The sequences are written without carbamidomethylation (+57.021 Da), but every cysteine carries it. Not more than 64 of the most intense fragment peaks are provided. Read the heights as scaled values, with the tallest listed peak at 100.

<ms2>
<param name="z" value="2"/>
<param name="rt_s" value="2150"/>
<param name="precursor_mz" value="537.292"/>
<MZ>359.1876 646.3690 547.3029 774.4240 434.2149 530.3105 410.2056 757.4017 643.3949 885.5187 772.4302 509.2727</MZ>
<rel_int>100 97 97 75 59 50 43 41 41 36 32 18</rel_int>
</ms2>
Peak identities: 434.2149 -> y(3), 547.3029 -> y(4), 646.3690 -> y(5), 774.4240 -> y(6), 757.4017 -> y(6)-NH3, 410.2056 -> b(4)-H2O, 509.2727 -> b(5)-H2O
Best match: EGLQVLGW[Oxidation]R - medium
Precursor neutral mass: 1072.569 Da

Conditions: Sample source (organism): Arabidopsis thaliana. Thylakoids pelleted from leaf homogenate; plastoglobules released by sonication and floated on sucrose, lyophilized; SDS-PAGE, lanes cut into 7 or 9 slices, in-gel trypsin digestion; label-free nano-LC-MS/MS on Q Exactive. Sample conditions: strain: Col-0; time: 2.5 weeks growth; medium: soil, 16 hour photoperiod. Digested with trypsin. Instrument = Q Exactive.